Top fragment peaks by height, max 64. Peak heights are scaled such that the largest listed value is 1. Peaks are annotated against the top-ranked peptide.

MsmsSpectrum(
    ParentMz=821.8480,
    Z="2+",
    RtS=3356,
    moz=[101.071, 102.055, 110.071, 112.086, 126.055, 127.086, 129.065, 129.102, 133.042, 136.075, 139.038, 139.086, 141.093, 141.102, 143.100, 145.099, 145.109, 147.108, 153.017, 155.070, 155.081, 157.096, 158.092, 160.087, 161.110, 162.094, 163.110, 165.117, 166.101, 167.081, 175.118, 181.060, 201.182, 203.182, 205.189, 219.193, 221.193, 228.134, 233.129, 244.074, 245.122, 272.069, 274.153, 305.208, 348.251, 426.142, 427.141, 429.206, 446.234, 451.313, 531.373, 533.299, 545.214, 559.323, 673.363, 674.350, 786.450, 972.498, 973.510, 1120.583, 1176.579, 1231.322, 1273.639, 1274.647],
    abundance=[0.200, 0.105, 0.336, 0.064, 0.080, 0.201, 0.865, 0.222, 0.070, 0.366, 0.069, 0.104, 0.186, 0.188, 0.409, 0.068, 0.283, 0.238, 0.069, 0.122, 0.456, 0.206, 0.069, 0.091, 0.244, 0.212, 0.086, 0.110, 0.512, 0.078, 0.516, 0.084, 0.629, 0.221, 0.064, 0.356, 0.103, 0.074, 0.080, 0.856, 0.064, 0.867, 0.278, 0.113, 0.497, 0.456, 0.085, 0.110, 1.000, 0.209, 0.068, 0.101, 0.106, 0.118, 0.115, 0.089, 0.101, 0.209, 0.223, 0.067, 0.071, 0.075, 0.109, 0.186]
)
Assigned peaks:
* 102.055 = E immonium
* 112.086 = R-17 immonium
* 133.042 = C(cam) immonium
* 158.092 = y1-17
* 175.118 = y1
* 245.122 = y2-17
* 272.069 = b2-98
* 426.142 = b4-98
* 429.206 = y4-17
* 446.234 = y4
* 559.323 = y5
* 673.363 = y6
* 786.450 = y7
* 972.498 = y9
* 973.510 = y9 iso1
* 1176.579 = y11
* 1273.639 = y12
What it could be:
* (ac)-S(ph)C(cam)PGFGELNIPSSR (99%)
Modifications: acetylation on the N-terminus, phosphorylation on S1 and carbamidomethylation on C2; Calculated monoisotopic mass: 1641.6858 Da; Error: -2.7 ppm; Share of listed intensity explained: 29%; Cleavages seen: 8 of 13; Protein: Proteasome assembly chaperone 1 (PSMG1, Q9VNI4); Position in protein: 2-15; Protein's organism: Drosophila melanogaster; Order not fixed by the main ion series: S1-C2, G4-F5, G6-E7, P11-S13

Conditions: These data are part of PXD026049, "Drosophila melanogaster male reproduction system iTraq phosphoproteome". Material from Drosophila melanogaster was analysed. Recorded for this sample: material: male reproductive system (testis, accessory gland, ejaculatory duct, ejaculatory bulb); extract: TiO2 phosphopeptide enrichment; mixed conditions: Wolbachia wMel-infected and uninfected males, 3 replicates each. enzyme=trypsin. Fragment spectra were generated by HCD and measured on Q Exactive HF.